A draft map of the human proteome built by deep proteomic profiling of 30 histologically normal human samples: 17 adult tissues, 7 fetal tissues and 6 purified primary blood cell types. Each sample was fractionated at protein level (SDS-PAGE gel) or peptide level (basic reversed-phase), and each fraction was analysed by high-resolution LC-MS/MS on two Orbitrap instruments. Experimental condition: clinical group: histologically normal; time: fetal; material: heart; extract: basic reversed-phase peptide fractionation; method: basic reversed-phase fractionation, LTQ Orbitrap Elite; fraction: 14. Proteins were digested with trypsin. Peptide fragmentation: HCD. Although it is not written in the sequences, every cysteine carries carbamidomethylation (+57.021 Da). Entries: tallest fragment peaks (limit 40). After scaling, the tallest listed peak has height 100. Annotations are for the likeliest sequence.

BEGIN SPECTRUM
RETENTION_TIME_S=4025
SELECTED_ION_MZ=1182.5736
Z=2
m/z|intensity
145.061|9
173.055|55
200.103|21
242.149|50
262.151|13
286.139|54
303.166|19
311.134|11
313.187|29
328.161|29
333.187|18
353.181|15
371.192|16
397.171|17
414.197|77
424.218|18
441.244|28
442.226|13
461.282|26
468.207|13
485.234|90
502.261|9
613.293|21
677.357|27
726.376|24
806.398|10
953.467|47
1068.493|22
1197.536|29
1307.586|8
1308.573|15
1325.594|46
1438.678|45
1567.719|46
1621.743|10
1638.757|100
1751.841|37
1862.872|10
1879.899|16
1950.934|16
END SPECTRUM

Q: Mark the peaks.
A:
* 262.151 = y2
* 333.187 = y3
* 461.282 = y4
* 677.357 = y6
* 806.398 = y7
* 953.467 = y8
* 1068.493 = y9
* 1197.536 = y10
* 1325.594 = y11
* 1438.678 = y12
* 1567.719 = y13
* 1638.757 = y14
* 1751.841 = y15
* 1879.899 = y16
* 1950.934 = y17
* 173.055 = b1
* 286.139 = b2
* 414.197 = b3
* 485.234 = b4
* 613.293 = b5
* 726.376 = b6
* 1307.586 = y11-H2O
* 1308.573 = y11-NH3
* 1621.743 = y14-NH3
* 1862.872 = y16-NH3
* 397.171 = b3-NH3
* 468.207 = b4-NH3
* 145.061 = a1
* 200.103 = int QA
* 242.149 = int LQ
* 313.187 = int LQA
* 328.161 = int QAQ
* 353.181 = int ELQ-H2O
* 371.192 = int ELQ
* 441.244 = int LQAQ
* 442.226 = int QIAE

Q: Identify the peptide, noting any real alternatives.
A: {"[Carbamyl]-ELQAQIAELQEDFESEKASR": "99%"}

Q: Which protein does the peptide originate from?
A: Myosin-10 (MYH10, P35580), residues 1115 to 1134.

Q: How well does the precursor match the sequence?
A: Calculated m/z: 1182.5693; error: +3.6 ppm.

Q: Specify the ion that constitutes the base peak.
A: At m/z 1638.757 the ion is y14, which denotes the last 14 residues (AELQEDFESEKASR), charge 1+.

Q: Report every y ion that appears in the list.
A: y2, y3, y4, y6, y7, y8, y9, y10, y11, y12, y13, y14, y15, y16 and y17.